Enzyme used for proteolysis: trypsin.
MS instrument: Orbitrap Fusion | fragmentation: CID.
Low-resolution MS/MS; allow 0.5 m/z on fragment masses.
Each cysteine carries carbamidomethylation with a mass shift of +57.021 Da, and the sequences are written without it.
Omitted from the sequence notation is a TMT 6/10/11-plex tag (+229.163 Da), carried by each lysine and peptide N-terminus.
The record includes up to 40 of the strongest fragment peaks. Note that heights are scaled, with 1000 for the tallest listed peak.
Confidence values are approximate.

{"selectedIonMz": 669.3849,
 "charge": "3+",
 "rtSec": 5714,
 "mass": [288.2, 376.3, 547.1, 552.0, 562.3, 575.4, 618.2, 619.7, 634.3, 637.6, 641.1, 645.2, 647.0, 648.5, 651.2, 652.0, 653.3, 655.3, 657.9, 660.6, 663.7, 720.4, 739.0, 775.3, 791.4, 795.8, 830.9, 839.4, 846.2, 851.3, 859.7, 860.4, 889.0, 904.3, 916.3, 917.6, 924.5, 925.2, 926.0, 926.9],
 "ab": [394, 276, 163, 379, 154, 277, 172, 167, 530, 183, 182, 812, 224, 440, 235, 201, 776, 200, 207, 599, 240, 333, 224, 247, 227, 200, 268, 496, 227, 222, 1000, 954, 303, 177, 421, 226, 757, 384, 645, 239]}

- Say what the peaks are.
  288.2: y2 +LR
552.0: y7²⁺
839.4: y12²⁺
739.0: b9²⁺
795.8: b10²⁺ +L
860.4: b11²⁺ +E
916.3: b12²⁺ +L
775.3: b5 or y11²⁺
663.7: precursor-H2O³⁺

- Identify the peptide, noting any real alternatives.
  VQFGNENTKLELR
Confidence in the match: very high
Close rivals: -

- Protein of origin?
  RNA-binding protein 26 (RBM26, Q5T8P6), residues 525 to 537.

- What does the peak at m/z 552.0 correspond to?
  The ion y7²⁺ gives the peak at m/z 552.0; it corresponds to the last 7 residues (NTKLELR), charge 2+.